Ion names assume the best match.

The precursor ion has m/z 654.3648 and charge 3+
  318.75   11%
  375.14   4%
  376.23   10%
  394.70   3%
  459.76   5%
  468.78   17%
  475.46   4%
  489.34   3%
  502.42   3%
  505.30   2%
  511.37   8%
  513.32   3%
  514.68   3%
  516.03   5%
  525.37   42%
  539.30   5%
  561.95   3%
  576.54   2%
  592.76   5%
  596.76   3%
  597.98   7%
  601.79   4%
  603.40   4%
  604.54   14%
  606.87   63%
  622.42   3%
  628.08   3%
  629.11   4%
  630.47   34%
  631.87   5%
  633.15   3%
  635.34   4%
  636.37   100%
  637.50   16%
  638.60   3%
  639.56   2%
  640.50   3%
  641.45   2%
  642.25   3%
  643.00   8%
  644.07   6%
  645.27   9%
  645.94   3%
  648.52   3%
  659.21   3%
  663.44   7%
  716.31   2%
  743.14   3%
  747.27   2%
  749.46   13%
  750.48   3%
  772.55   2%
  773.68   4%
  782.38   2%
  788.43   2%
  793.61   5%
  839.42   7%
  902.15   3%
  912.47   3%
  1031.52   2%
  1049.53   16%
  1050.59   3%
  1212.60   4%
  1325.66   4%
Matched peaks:
y1 +K[TMT6plex]: 376.23
y2 +Y: 539.30
y3 +P: 636.37
y3(2+): 318.75
y4 +L: 749.46
y5 +Y: 912.47
y6(2+) +L: 513.32
y7(2+) +P: 561.95
b6: 782.38
b7 +G: 839.42
b8(2+) +P: 468.78
b9 +L: 1049.53
b9(2+): 525.37
b10 +Y: 1212.60
b10(2+): 606.87
b11 +L: 1325.66
b11(2+): 663.44
b8-H2O(2+): 459.76
b9-H2O: 1031.52
y3 iso1: 637.50
y4 iso1: 750.48
b9 iso1: 1050.59
Sequence: [TMT6plex]-GPPDADGPLYLPYK[TMT6plex]
Probability correct: 0.99
Chemical formula: C87[13C]8H143N17[15N]2O25
Share of listed intensity explained: 63%
Bond coverage: 8 of 13
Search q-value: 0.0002
Protein match: Ribosome-binding protein 1 (RRBP1, Q9P2E9)
Residues: 638-651
Measured neutral mass: 1960.073 Da
Residues the ladder does not order: G1-D6

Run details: Derived from Homo sapiens. Proteins were cut into peptides with trypsin. How were the spectra acquired? On Orbitrap Fusion Lumos, using CID. Fragment masses are of low resolution, good to about 0.5 m/z.